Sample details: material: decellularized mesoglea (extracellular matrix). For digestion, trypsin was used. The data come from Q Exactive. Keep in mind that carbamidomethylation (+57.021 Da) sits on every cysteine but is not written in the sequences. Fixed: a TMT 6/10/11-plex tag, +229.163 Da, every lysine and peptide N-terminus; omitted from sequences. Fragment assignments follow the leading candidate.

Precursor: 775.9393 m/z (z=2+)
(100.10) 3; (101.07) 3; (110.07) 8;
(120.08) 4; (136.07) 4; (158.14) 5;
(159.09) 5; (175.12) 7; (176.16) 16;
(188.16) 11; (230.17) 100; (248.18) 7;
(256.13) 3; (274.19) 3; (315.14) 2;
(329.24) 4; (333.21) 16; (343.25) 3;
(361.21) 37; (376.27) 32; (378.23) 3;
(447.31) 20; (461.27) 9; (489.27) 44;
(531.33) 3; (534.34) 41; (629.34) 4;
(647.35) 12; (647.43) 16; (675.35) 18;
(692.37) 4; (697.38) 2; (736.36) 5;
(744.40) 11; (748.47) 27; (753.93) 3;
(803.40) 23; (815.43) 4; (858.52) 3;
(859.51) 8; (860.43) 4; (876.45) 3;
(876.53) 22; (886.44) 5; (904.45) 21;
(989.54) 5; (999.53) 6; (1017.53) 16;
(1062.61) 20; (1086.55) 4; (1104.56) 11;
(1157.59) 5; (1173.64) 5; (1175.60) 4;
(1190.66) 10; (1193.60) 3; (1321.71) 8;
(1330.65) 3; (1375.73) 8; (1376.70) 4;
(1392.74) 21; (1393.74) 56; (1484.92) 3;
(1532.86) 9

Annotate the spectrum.
intact tag = 230.17, b2 = 489.27, y3 = 534.34, b1 = 361.21, y1 = 376.27, y5 = 748.47, b4 = 803.40, y6 = 876.53, b5 = 904.45, y7 = 1062.61, y2 = 447.31, b3 = 675.35, b6 = 1017.53, y4 = 647.43, a1 = 333.21, a3 = 647.35, b7 = 1104.56, y8 = 1190.66, a2 = 461.27, y6-NH3 = 859.51, b6-H2O = 999.53, b8-H2O = 1157.59, b5-H2O = 886.44, immonium W = 159.09, y8-NH3 = 1173.64, a6 = 989.54, b7-H2O = 1086.55, b8 = 1175.60, immonium Q = 101.07, a5 = 876.45, y6-H2O = 858.52, int(QW) = 315.14

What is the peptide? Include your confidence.
MQWQTISAK (near certain, 99%)

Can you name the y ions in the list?
y1, y2, y3, y4, y5, y6, y7 and y8.

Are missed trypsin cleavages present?
There are none.

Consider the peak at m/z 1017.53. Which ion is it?
The ion b6 gives the peak at m/z 1017.53; it corresponds to the first 6 residues (MQWQTI), charge 1+.

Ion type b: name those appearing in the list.
b1, b2, b3, b4, b5, b6, b7 and b8.